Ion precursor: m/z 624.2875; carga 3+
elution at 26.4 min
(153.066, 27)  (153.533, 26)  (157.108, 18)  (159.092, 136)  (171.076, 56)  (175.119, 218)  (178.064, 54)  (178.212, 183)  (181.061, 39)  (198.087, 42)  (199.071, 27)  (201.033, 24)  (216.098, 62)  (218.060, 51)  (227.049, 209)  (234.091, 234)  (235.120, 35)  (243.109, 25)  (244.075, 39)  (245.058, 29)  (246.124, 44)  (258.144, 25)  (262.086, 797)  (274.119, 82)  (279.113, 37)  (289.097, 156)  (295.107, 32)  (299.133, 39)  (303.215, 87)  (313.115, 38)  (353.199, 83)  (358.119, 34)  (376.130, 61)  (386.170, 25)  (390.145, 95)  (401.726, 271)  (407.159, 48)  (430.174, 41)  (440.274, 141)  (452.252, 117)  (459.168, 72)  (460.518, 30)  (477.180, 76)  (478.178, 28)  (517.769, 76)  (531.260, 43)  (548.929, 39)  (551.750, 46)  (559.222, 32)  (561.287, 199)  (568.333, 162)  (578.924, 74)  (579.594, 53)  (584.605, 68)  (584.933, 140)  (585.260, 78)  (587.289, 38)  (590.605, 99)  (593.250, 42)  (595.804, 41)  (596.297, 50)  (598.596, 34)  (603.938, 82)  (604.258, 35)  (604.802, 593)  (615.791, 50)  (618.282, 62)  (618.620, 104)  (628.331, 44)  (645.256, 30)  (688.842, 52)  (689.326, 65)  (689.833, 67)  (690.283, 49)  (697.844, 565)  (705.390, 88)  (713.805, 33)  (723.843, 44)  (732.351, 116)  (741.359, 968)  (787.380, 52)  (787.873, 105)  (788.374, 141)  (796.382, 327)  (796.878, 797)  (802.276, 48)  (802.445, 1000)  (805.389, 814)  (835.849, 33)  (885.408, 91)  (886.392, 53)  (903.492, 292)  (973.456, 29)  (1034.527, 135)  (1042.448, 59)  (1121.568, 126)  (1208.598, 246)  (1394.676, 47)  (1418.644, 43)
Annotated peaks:
| m/z | ion |
|---|---|
| 175.12 | y1 |
| 303.22 | y2 |
| 440.27 | y3 |
| 568.33 | y4 |
| 705.39 | y5 |
| 353.20 | y5(2+) |
| 802.45 | y6 |
| 401.73 | y6(2+) |
| 903.49 | y7 |
| 452.25 | y7(2+) |
| 1034.53 | y8 |
| 517.77 | y8(2+) |
| 1121.57 | y9 |
| 561.29 | y9(2+) |
| 1208.60 | y10 |
| 604.80 | y10(2+) |
| 1394.68 | y11 |
| 697.84 | y11(2+) |
| 741.36 | y12(2+) |
| 805.39 | y13(2+) |
| 885.41 | y14(2+) |
| 590.61 | y14(3+) |
| 262.09 | b2 |
| 390.15 | b3 |
| 477.18 | b4 |
| 157.11 | y1-18 |
| 688.84 | y11-18(2+) |
| 689.33 | y11-17(2+) |
| 732.35 | y12-18(2+) |
| 796.38 | y13-18(2+) |
| 796.88 | y13-17(2+) |
| 244.08 | b2-18 |
| 459.17 | b4-18 |
| 234.09 | a2 |
| 618.28 | parent-18(3+) |
| 198.09 | int. QS-18 |
| 216.10 | int. QS |
| 235.12 | int. PH |
| 246.12 | int. SW-28 |
| 274.12 | int. SW |
| 289.10 | int. C(cam)Q |
| 358.12 | int. C(cam)QS-18 |
| 376.13 | int. C(cam)QS |
| 407.16 | int. SSMT |
| 628.33 | int. PHQHK |
| 159.09 | immonium W |
| 618.62 | parent-18(3+) isotope |
| 689.83 | y11-17(2+) isotope |
Interpretation: TC(cam)QSWSSMTPHQHKR
Conf.: 99%
Close rivals: none found
PTMs: carbamidomethylation on C2
Elemental formula: C77H119N27O24S2
Theoretical neutral mass: 1869.8363 Da
Error: +2.3 ppm
Matched intensity: 79%
Bond coverage: 14 of 14
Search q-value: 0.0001
Source protein: Apolipoprotein(a) (LPA, P14417)
Organism: Macaca mulatta
Measured neutral mass: 1869.841 Da
Residues the ladder does not order: none

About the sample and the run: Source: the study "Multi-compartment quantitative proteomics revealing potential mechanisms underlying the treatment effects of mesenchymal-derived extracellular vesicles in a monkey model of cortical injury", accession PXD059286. Species: Macaca mulatta. Conditions of this sample: material: depleted plasma; health: cortical injury of primary motor cortex; time: 14 days after injury (before second infusion). Peptides were generated by digestion with trypsin. Measured on Orbitrap Fusion Lumos (HCD).